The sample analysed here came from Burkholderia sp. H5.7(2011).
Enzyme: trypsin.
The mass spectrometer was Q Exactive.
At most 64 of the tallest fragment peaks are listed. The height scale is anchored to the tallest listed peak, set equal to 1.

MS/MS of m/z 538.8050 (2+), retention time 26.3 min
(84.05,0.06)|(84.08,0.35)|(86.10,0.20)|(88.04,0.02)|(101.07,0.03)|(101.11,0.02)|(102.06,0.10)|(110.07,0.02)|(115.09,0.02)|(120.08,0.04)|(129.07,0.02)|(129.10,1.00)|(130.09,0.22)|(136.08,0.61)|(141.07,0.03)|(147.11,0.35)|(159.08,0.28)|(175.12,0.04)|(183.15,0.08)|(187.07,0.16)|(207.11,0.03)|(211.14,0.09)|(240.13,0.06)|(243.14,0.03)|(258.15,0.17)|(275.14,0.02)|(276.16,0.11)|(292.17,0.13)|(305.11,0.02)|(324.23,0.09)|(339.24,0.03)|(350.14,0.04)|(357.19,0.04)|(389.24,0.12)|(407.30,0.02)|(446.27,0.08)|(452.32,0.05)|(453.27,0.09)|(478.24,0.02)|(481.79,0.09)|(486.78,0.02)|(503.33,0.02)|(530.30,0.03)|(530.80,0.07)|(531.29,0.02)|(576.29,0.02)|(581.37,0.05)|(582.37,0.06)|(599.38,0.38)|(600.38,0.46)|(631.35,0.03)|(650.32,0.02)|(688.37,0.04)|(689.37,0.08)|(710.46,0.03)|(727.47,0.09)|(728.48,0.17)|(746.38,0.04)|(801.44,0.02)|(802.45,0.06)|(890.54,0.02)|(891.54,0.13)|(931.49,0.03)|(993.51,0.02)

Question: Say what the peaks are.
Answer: y1 147.11, y2 276.16, y3 389.24, y5 599.38, y6 727.47, y7 890.54, b2 187.07, b3 350.14, b4 478.24, b6 688.37, b7 801.44, y1-H2O 129.10, y1-NH3 130.09, y2-H2O 258.15, y5-H2O 581.37, a1 88.04, a2 159.08, internal PI-CO 183.15, internal PI 211.14, internal LE 243.14, internal YK 292.17, internal PIL 324.23, internal KPI 339.24, internal KPIL 452.32, internal PILE 453.27, imm. E-H2O 84.05, imm. K-NH3 84.08, imm. L/I 86.10, imm. K 101.11, imm. E 102.06, imm. Y 136.08

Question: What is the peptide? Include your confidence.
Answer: DAYKPILEK (0.99)